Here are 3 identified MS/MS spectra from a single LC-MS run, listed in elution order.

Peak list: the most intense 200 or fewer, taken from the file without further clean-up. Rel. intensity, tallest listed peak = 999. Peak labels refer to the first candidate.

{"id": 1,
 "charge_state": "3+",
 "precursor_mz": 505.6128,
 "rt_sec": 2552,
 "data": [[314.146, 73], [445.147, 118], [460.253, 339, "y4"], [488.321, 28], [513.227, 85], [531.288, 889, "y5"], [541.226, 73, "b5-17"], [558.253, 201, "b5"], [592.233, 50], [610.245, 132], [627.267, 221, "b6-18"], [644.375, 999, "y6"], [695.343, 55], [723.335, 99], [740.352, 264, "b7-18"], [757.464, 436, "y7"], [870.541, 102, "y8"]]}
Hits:
#1 SQDNISIIIADLGR | probable
PTMs: none

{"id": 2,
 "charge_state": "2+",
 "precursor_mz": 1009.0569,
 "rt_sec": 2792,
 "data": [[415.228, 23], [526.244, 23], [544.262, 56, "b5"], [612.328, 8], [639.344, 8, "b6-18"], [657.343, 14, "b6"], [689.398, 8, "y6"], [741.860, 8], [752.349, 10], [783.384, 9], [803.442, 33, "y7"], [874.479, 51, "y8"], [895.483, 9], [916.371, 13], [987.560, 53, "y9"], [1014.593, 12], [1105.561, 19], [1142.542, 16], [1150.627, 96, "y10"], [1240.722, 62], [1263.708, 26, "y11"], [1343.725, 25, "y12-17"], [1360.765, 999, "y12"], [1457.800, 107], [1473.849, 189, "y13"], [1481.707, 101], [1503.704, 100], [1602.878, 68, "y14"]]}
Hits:
#1 EITAELPIYLANSLNSLR | probable
PTMs: none

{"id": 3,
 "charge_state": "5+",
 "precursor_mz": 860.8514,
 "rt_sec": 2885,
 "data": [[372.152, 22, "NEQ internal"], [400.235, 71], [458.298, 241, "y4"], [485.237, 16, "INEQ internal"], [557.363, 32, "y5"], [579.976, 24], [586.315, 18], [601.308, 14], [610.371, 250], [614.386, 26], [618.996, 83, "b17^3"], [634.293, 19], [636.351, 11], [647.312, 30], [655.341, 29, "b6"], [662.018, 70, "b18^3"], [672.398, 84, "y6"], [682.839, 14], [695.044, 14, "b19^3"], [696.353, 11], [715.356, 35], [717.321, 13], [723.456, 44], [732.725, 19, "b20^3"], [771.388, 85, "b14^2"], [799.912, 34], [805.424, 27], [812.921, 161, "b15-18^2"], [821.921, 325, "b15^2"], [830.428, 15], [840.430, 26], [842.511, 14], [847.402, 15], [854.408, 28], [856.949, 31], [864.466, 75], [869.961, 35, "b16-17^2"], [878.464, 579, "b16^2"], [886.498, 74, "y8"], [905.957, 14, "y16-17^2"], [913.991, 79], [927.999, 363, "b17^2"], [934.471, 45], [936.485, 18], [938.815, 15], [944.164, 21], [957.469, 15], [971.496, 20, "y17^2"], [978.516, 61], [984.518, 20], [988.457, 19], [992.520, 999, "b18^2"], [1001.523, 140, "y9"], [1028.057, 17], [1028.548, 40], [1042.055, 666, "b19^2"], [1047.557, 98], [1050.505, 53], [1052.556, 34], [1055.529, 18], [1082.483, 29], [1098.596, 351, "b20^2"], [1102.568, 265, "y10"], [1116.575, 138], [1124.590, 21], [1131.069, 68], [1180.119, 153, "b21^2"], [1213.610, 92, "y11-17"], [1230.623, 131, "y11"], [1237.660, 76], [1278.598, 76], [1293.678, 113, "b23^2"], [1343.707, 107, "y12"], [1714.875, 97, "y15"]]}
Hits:
#1 RAQEAVVNGRPFSETLVEVLYNINEQLQTDDVDVPLTK | probable
PTMs: none

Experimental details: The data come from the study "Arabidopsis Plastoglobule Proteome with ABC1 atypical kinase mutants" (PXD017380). Species: Arabidopsis thaliana. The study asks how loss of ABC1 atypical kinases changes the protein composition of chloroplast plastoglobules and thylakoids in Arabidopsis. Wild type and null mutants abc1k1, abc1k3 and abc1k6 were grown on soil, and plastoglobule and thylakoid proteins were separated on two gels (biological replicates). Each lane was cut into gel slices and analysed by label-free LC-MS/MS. The sample: strain: Col-0; time: 2.5 weeks growth; medium: soil, 16 hour photoperiod. Proteins were subjected to digestion with trypsin. Instrument: Q Exactive.